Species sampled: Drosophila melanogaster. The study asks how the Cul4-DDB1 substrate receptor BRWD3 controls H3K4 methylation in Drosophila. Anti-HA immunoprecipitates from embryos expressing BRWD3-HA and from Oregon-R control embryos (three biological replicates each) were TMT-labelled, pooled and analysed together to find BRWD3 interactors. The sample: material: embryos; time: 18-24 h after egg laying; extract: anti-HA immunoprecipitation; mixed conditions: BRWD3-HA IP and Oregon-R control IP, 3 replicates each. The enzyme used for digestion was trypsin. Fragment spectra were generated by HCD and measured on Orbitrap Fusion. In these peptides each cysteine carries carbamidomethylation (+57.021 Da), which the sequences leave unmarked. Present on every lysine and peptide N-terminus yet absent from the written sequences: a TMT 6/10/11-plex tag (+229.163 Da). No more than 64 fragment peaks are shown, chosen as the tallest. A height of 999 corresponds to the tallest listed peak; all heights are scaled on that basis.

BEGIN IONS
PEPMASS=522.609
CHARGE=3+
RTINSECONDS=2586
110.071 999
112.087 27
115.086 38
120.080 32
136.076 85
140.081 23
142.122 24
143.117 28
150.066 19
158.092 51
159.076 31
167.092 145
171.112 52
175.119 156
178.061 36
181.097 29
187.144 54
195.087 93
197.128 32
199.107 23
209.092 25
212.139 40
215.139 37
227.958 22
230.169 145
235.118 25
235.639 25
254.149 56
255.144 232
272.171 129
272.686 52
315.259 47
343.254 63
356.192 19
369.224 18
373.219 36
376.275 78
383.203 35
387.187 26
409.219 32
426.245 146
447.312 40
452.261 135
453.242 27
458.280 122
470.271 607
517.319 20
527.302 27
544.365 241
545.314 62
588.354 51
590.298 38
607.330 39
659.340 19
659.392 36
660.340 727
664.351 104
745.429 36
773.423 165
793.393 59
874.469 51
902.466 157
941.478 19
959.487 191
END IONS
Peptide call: IDSDLEGHPTPR
Estimated confidence: 99%
Runners-up: none in contention
Modified residues: only the fixed ones
Chemical formula: C64[13C]4H109N18[15N]O23
Theoretical neutral mass: 1564.8048 Da
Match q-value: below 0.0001
From protein: transketolase (Tkt, Q9VHN7)
What each peak is: 175.119 (y1); 272.171 (y2); 373.219 (y3); 470.271 (y4); 235.639 (y4^2+); 607.330 (y5); 664.351 (y6); 793.393 (y7); 343.254 (b1); 458.280 (b2); 545.314 (b3); 660.340 (b4); 773.423 (b5); 902.466 (b6); 959.487 (b7); 158.092 (y1-NH3); 255.144 (y2-NH3); 356.192 (y3-NH3); 452.261 (y4-H2O); 453.242 (y4-NH3); 590.298 (y5-NH3); 527.302 (b3-H2O); 941.478 (b7-H2O); 315.259 (a1); 517.319 (a3); 745.429 (a5); 874.469 (a6); 167.092 (int(GH-CO)); 171.112 (int(PT-CO)); 181.097 (int(PT-H2O)); 195.087 (int(GH)); 199.107 (int(PT)); 235.118 (int(HP)); 110.071 (immonium H); 112.087 (immonium R-NH3); 230.169 (whole tag)